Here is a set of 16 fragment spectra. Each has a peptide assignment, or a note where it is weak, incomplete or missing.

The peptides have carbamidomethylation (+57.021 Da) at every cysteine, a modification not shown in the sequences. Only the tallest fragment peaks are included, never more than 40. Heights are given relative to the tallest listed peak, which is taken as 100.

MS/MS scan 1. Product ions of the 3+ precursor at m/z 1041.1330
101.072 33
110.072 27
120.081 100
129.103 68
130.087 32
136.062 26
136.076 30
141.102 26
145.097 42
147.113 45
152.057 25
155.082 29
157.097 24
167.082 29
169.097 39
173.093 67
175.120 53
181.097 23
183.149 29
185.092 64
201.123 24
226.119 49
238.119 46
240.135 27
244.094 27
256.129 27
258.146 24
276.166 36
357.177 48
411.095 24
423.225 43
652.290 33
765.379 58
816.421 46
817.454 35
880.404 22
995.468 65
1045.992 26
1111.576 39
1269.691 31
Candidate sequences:
1. ATTTSTS[Phospho]TTVTPPRVEDDLGMDLGGDFEK | 30%
2. ATTTSTSTT[Phospho]VTPPRVEDDLGMDLGGDFEK | 15%
3. ATTTSTST[Phospho]TVTPPRVEDDLGMDLGGDFEK | 15%
4. ATTTST[Phospho]STTVTPPRVEDDLGMDLGGDFEK | 10%
Localization is not certain.
Annotation for the leading candidate:
m/z 120.08: imm(F)
m/z 129.10: y1-H2O
m/z 130.09: y1-NH3
m/z 145.10: a2
m/z 147.11: y1
m/z 155.08: b2-H2O
m/z 173.09: b2
m/z 201.12: internal TV
m/z 256.13: b3-H2O
m/z 258.15: y2-H2O
m/z 357.18: b4-H2O
m/z 423.23: y3
m/z 652.29: y6
m/z 765.38: y7
m/z 880.40: y8
m/z 995.47: y18++
m/z 1045.99: y19++

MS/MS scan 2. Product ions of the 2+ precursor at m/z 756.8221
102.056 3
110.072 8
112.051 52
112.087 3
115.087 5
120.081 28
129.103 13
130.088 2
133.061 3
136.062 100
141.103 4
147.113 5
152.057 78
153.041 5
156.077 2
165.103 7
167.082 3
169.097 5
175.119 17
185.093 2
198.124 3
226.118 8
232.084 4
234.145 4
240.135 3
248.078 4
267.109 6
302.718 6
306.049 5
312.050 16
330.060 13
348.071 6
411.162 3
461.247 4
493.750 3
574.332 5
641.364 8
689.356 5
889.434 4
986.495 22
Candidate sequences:
1. GSSS[Phospho]QPAEDINTAR | 60%
2. GSS[Phospho]SQPAEDINTAR | 25%
3. GS[Phospho]SSQPAEDINTAR | 5%
Localization is not certain.
Annotation for the leading candidate:
m/z 102.06: imm(E)
m/z 112.09: imm(R-NH3)
m/z 175.12: y1
m/z 461.25: y4
m/z 493.75: y9++
m/z 574.33: y5
m/z 689.36: y6
m/z 889.43: y8
m/z 986.50: y9

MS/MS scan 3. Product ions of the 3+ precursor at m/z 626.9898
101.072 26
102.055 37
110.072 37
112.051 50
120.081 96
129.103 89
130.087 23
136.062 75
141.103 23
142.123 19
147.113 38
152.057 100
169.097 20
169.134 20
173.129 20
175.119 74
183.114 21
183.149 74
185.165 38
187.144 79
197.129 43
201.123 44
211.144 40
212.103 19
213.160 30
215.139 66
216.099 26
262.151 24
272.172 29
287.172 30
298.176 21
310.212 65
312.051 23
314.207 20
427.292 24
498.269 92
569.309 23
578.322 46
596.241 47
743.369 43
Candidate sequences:
1. LTLVVTNSPLSSAPNS[Phospho]AK | 90%
Annotation:
m/z 129.10: y1-H2O
m/z 130.09: y1-NH3
m/z 147.11: y1
m/z 187.14: a2
m/z 197.13: b2-H2O
m/z 201.12: y2-NH3
m/z 215.14: b2
m/z 287.17: y3-H3PO4
m/z 298.18: internal SPL
m/z 310.21: b3-H2O
m/z 314.21: internal TLV
m/z 427.29: b4
m/z 498.27: y5-H3PO4
m/z 569.31: y6-H3PO4
m/z 596.24: y5
m/z 743.37: y8-H3PO4

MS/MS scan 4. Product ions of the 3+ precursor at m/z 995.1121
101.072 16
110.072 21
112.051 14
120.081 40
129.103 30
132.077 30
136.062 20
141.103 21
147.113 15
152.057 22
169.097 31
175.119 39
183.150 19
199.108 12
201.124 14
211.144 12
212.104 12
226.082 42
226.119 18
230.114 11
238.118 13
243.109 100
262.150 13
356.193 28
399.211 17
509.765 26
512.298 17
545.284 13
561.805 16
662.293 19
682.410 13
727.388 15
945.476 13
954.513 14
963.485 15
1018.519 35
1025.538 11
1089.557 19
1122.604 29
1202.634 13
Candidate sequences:
1. NQIPTDGHAT[Phospho]PTGS[Phospho]PFIAPGHGHGTVTR | 40%
2. NQIPT[Phospho]DGHATPTGS[Phospho]PFIAPGHGHGTVTR | 15%
3. NQIPTDGHATPT[Phospho]GS[Phospho]PFIAPGHGHGTVTR | 10%
4. NQIPT[Phospho]DGHAT[Phospho]PTGSPFIAPGHGHGTVTR | 10%
Localization is not certain.
Annotation for the leading candidate:
m/z 101.07: imm(Q)
m/z 110.07: imm(H)
m/z 120.08: imm(F)
m/z 141.10: internal AP-CO
m/z 169.10: internal AP
m/z 175.12: y1
m/z 183.15: internal IP-CO
m/z 199.11: internal PT
m/z 201.12: internal TV
m/z 211.14: internal IP
m/z 226.08: b2-NH3
m/z 226.12: internal APG
m/z 243.11: b2
m/z 356.19: b3
m/z 509.77: y10++
m/z 545.28: y11++
m/z 727.39: y7
m/z 1018.52: y10
m/z 1089.56: y11
m/z 1202.63: y12

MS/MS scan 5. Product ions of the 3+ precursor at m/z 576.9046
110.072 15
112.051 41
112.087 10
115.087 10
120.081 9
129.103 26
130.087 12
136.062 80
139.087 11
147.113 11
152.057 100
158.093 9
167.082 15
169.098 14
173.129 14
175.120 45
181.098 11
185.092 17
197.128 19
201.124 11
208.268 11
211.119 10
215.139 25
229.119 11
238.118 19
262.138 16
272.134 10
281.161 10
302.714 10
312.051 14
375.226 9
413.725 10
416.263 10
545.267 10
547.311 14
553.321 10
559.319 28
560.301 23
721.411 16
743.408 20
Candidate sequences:
1. ELT[Phospho]TDSNS[Phospho]PAHAVAR | 25%
2. ELTT[Phospho]DSNS[Phospho]PAHAVAR | 25%
3. ELTTDS[Phospho]NS[Phospho]PAHAVAR | 15%
4. ELT[Phospho]T[Phospho]DSNSPAHAVAR | 10%
Localization is not certain.
Annotation for the leading candidate:
m/z 110.07: imm(H)
m/z 112.09: imm(R-NH3)
m/z 158.09: y1-NH3
m/z 175.12: y1
m/z 215.14: a2
m/z 416.26: y4
m/z 553.32: y5
m/z 721.41: y7

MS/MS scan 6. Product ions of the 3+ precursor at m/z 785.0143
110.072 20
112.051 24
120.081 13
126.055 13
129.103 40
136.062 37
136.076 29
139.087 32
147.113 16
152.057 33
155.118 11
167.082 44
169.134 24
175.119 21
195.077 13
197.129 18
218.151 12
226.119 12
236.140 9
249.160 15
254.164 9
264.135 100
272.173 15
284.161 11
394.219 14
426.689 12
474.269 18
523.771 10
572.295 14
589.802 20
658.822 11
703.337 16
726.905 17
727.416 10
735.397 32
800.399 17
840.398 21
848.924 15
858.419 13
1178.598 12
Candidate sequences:
1. IYS[Phospho]PPPVSSS[Phospho]PQLHNDTTPR | 45%
2. IYS[Phospho]PPPVS[Phospho]SSPQLHNDTTPR | 15%
3. IYS[Phospho]PPPVSS[Phospho]SPQLHNDTTPR | 10%
4. IYSPPPVS[Phospho]SS[Phospho]PQLHNDTTPR | 5%
Localization is not certain.
Annotation for the leading candidate:
m/z 110.07: imm(H)
m/z 136.08: imm(Y)
m/z 175.12: y1
m/z 249.16: a2
m/z 254.16: y2-H2O
m/z 272.17: y2
m/z 284.16: internal PVS
m/z 474.27: y4
m/z 589.80: y10++
m/z 703.34: y6
m/z 840.40: y7
m/z 1178.60: y10

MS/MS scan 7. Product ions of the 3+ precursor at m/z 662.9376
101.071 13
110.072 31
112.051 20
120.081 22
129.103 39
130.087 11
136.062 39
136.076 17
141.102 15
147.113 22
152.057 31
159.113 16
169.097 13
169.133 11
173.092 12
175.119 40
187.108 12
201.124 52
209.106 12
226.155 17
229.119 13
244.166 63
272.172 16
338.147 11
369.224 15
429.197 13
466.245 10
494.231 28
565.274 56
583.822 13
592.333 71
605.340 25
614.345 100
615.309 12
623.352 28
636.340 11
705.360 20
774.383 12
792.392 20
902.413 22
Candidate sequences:
1. DIQHAPGS[Phospho]NPSS[Phospho]GFSTPK | 45%
2. DIQHAPGS[Phospho]NPSSGFST[Phospho]PK | 20%
3. DIQHAPGS[Phospho]NPSSGFS[Phospho]TPK | 15%
4. DIQHAPGS[Phospho]NPS[Phospho]SGFSTPK | 15%
Localization is not certain.
Annotation for the leading candidate:
m/z 101.07: imm(Q)
m/z 110.07: imm(H)
m/z 120.08: imm(F)
m/z 129.10: y1-H2O
m/z 130.09: y1-NH3
m/z 147.11: y1
m/z 201.12: a2
m/z 226.16: y2-H2O
m/z 229.12: b2
m/z 244.17: y2
m/z 565.27: b5
m/z 636.34: y6
m/z 705.36: y7-H3PO4
m/z 792.39: y8-H3PO4
m/z 902.41: b9-H3PO4

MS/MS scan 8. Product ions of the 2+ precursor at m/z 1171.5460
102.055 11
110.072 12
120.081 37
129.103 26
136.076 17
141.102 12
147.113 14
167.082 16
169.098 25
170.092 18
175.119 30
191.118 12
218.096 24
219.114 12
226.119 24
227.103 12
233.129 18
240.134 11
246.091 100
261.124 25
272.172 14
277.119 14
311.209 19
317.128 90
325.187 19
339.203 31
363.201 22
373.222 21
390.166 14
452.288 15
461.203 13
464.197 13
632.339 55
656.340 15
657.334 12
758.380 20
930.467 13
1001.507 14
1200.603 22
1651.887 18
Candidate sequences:
1. NMAFEPAGLIAQATAGS[Phospho]PTASTR | 98%
Annotation:
m/z 102.06: imm(E)
m/z 120.08: imm(F)
m/z 141.10: internal PA-CO
m/z 169.10: internal PA
m/z 175.12: y1
m/z 191.12: internal AF-CO
m/z 218.10: a2
m/z 219.11: internal AF
m/z 226.12: internal PAG
m/z 227.10: internal EP
m/z 246.09: b2
m/z 277.12: internal FE
m/z 317.13: b3
m/z 339.20: internal PAGL
m/z 363.20: y3
m/z 452.29: internal PAGLI
m/z 464.20: b4
m/z 632.34: y6
m/z 758.38: y8-H3PO4
m/z 930.47: y10-H3PO4
m/z 1001.51: y11-H3PO4
m/z 1200.60: y13-H3PO4
m/z 1651.89: y18-H3PO4

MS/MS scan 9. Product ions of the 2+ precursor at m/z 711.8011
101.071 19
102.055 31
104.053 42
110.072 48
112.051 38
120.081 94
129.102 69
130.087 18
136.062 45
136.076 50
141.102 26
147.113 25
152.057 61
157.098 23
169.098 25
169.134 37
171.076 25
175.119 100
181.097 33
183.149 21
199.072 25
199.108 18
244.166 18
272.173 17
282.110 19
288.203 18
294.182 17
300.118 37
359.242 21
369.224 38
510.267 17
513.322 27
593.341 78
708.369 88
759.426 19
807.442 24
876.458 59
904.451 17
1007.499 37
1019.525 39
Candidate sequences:
1. ESTMS[Phospho]VDSFAIR | 99%
Annotation:
m/z 102.06: a1
m/z 104.05: imm(M)
m/z 120.08: imm(F)
m/z 175.12: y1
m/z 199.07: b2-H2O
m/z 288.20: y2
m/z 300.12: b3-H2O
m/z 359.24: y3
m/z 593.34: y5
m/z 708.37: y6
m/z 807.44: y7
m/z 876.46: y8-H3PO4
m/z 1007.50: y9-H3PO4

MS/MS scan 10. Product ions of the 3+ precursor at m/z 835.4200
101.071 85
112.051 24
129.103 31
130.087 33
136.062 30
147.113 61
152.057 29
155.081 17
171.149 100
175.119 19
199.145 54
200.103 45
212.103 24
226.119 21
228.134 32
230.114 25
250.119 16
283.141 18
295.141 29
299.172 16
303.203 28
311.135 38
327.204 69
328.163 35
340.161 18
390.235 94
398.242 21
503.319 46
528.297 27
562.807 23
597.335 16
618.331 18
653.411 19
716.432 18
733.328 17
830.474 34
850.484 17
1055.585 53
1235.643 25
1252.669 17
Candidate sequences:
1. VVQAQATQQTVQS[Phospho]PQNNVISGVK | 98%
Annotation:
m/z 101.07: imm(Q)
m/z 129.10: y1-H2O
m/z 130.09: y1-NH3
m/z 147.11: y1
m/z 171.15: a2
m/z 199.15: b2
m/z 200.10: internal QA
m/z 212.10: internal TQ-H2O
m/z 226.12: internal PQ
m/z 228.13: internal VQ
m/z 230.11: internal TQ
m/z 299.17: internal VQA
m/z 303.20: y3
m/z 327.20: b3
m/z 328.16: internal QAQ
m/z 340.16: internal PQN
m/z 390.24: y4
m/z 398.24: b4
m/z 503.32: y5
m/z 528.30: y10++
m/z 562.81: y11-H3PO4++
m/z 597.34: b6
m/z 716.43: y7
m/z 830.47: y8
m/z 1055.59: y10
m/z 1252.67: y12-H3PO4

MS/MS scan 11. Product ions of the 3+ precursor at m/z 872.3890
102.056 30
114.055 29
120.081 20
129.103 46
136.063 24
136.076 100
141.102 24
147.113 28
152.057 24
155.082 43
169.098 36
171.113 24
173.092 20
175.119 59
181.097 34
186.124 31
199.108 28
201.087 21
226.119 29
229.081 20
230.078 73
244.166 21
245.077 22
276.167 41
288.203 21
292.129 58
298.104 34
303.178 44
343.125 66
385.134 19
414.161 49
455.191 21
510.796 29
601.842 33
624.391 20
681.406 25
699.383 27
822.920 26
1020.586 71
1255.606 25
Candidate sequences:
1. [Acetyl]-ADNAENGSGNAGS[Phospho]DAAAPAVEHLNIK | 60%
2. [Acetyl]-ADNAENGS[Phospho]GNAGSDAAAPAVEHLNIK | 30%
Localization is not certain.
Annotation for the leading candidate:
m/z 102.06: imm(E)
m/z 114.06: b1
m/z 129.10: y1-H2O
m/z 147.11: y1
m/z 201.09: a2
m/z 229.08: b2
m/z 244.17: y4++
m/z 343.13: b3
m/z 414.16: b4
m/z 510.80: y9++
m/z 1020.59: y9

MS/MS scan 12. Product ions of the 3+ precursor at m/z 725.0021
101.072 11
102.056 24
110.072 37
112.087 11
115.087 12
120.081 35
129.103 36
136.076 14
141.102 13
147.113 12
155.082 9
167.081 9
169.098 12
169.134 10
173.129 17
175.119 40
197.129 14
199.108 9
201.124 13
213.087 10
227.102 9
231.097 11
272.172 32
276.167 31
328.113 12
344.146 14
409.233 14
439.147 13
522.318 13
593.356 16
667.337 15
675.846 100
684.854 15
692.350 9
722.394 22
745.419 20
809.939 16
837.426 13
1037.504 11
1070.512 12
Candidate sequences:
1. [Gln->pyro-Glu]-QDTEETVRKS[Phospho]VDEALHPR | 90%
2. [Gln->pyro-Glu]-QDTEET[Phospho]VRKSVDEALHPR | 10%
Localization is not certain.
Annotation for the leading candidate:
m/z 101.07: imm(Q)
m/z 102.06: imm(E)
m/z 110.07: imm(H)
m/z 112.09: imm(R-NH3)
m/z 175.12: y1
m/z 272.17: y2
m/z 328.11: b3
m/z 344.15: internal VDE
m/z 409.23: y3
m/z 439.15: b4-H2O
m/z 522.32: y4
m/z 593.36: y5
m/z 692.35: prec-H3PO4+++
m/z 722.39: y6
m/z 745.42: y13-H3PO4++
m/z 809.94: y14-H3PO4++
m/z 837.43: y7
m/z 1070.51: b9

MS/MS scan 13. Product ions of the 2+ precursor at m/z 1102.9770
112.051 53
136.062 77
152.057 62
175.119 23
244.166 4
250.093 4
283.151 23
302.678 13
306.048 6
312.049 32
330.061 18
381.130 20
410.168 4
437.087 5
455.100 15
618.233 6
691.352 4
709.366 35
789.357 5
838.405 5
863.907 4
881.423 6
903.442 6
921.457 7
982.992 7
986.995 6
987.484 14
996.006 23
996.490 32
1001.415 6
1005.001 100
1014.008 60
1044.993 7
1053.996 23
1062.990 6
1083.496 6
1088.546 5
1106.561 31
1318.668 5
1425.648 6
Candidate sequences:
1. GRS[Phospho]PGTGPQT[Phospho]PKGDGSFAATR | 80%
2. GRS[Phospho]PGT[Phospho]GPQTPKGDGSFAATR | 10%
Localization is not certain.
Annotation for the leading candidate:
m/z 175.12: y1
m/z 283.15: b3-H3PO4
m/z 381.13: b3
m/z 618.23: b6-H2O
m/z 691.35: y7-H2O
m/z 709.37: y7
m/z 881.42: y9
m/z 1001.42: b10-H3PO4
m/z 1054.00: prec-H3PO4++
m/z 1088.55: y11-H2O
m/z 1106.56: y11

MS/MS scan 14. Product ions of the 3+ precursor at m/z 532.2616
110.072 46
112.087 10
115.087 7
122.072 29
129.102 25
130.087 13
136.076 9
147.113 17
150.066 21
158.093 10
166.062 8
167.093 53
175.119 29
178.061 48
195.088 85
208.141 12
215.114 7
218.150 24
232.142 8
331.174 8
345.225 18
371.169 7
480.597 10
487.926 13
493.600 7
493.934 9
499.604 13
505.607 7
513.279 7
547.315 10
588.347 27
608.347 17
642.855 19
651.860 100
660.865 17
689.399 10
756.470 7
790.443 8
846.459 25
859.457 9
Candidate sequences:
1. GHSSRLS[Phospho]TTGSVLGR | 50%
2. GHSS[Phospho]RLSTTGSVLGR | 40%
Localization is not certain.
Annotation for the leading candidate:
m/z 110.07: imm(H)
m/z 112.09: imm(R-NH3)
m/z 158.09: y1-NH3
m/z 167.09: a2
m/z 175.12: y1
m/z 195.09: b2
m/z 215.11: y2-NH3
m/z 232.14: y2
m/z 331.17: internal SSR
m/z 345.23: y3
m/z 499.60: prec-H3PO4+++
m/z 588.35: y6
m/z 608.35: y12-H3PO4++
m/z 651.86: y13-H3PO4++
m/z 689.40: y7
m/z 790.44: y8
m/z 859.46: y9-H3PO4

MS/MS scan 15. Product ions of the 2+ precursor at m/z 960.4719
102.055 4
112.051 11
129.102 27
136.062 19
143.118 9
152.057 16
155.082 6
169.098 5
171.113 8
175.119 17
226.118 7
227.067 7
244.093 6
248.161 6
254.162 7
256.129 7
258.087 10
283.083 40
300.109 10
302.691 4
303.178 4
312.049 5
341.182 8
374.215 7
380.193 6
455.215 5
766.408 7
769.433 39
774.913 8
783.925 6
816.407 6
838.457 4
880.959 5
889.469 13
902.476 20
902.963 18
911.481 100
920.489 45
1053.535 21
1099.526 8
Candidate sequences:
1. ATTPGLTGRES[Phospho]PQAVAGAR | 80%
2. ATT[Phospho]PGLTGRESPQAVAGAR | 5%
Localization is not certain.
Annotation for the leading candidate:
m/z 102.06: imm(E)
m/z 155.08: b2-H2O
m/z 175.12: y1
m/z 256.13: b3-H2O
m/z 303.18: y3
m/z 374.22: y4
m/z 769.43: y8
m/z 774.91: y16-H3PO4++
m/z 838.46: b9-NH3
m/z 911.48: prec-H3PO4++
m/z 1053.54: b11-H3PO4

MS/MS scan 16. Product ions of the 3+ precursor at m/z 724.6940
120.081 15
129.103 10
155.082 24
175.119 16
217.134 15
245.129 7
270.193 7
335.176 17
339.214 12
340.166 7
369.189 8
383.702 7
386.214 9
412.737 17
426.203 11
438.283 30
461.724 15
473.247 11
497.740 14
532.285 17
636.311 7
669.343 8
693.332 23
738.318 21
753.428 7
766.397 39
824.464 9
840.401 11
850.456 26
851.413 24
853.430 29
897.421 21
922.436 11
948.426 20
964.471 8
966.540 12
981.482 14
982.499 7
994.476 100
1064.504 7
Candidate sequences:
1. YM[Oxidation]WQQIKAIPEWSHLEP | 55%
Annotation:
m/z 497.74: b7++
m/z 897.42: y7
m/z 964.47: b15++
m/z 994.48: b7

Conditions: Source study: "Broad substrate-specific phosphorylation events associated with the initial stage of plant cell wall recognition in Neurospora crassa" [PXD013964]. Derived from Neurospora crassa. Cleaved with trypsin. The measurements were made on Q Exactive.